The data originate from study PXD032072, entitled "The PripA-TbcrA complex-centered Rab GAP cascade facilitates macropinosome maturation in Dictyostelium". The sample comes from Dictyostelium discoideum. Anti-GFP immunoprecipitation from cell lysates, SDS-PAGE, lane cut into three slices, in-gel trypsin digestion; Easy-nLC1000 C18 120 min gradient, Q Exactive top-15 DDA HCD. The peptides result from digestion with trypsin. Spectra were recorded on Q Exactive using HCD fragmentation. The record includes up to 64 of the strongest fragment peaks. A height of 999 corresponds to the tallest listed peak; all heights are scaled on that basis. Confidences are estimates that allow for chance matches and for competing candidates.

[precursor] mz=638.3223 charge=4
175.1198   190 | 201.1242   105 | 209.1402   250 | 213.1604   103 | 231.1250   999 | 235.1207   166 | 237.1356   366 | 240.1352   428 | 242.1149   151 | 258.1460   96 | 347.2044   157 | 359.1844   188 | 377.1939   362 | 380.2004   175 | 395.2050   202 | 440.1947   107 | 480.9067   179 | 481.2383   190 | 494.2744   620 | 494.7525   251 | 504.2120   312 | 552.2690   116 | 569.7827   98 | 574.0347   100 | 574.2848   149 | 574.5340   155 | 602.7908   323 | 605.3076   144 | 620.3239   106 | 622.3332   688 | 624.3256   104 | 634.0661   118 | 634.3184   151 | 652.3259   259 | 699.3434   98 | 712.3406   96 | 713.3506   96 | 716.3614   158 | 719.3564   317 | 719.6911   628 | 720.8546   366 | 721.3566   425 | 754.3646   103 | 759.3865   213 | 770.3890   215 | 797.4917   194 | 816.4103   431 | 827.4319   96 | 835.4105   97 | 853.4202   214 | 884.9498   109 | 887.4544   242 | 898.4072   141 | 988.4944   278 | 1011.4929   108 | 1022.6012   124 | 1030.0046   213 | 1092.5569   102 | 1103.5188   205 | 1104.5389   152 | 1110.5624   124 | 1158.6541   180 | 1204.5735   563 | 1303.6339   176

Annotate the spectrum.
* 175.1198 = y1 +R
* 347.2044 = y3 +AT
* 494.2744 = y4 +F
* 622.3332 = y5 +Q
* 759.3865 = y6 +H
* 380.2004 = y6 2+
* 816.4103 = y7 +G
* 887.4544 = y8 +A
* 988.4944 = y9 +T
* 494.7525 = y9 2+
* 1103.5188 = y10 +D
* 552.2690 = y10 2+
* 1204.5735 = y11 +T
* 602.7908 = y11 2+
* 1303.6339 = y12 +V
* 652.3259 = y12 2+
* 720.8546 = y13 2+ +H
* 480.9067 = y13 3+
* 770.3890 = y14 2+ +V
* 1030.0046 = y19 2+
* 719.3564 = y20 3+ +P
* 574.0347 = y21 4+ +H
* 258.1460 = b2 +EK
* 395.2050 = b3 +H
* 898.4072 = b8
* 1011.4929 = b9 +I
* 1110.5624 = b10 +V
* 605.3076 = y5-NH3
* 712.3406 = y13-NH3 2+
* 240.1352 = b2-H2O
* 377.1939 = b3-H2O
* 1092.5569 = b10-H2O
* 634.0661 = precursor-NH3 4+
* 201.1242 = internal-VT
* 209.1402 = internal-VH-CO
* 213.1604 = internal-IV
* 235.1207 = internal-HP
* 237.1356 = internal-VH
* 242.1149 = internal-PGS
* 504.2120 = internal-PGSFD
* 481.2383 = y13 3+ isotope
* 574.2848 = y21 4+ isotope
* 574.5340 = y21 4+ 2nd isotope
* 634.3184 = precursor-NH3 4+ isotope
* 719.6911 = y20 3+ isotope
* 721.3566 = y13 2+ isotope

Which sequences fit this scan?
EKHPGSFDIVHVTDTAGHQFATR
Probability correct: 0.99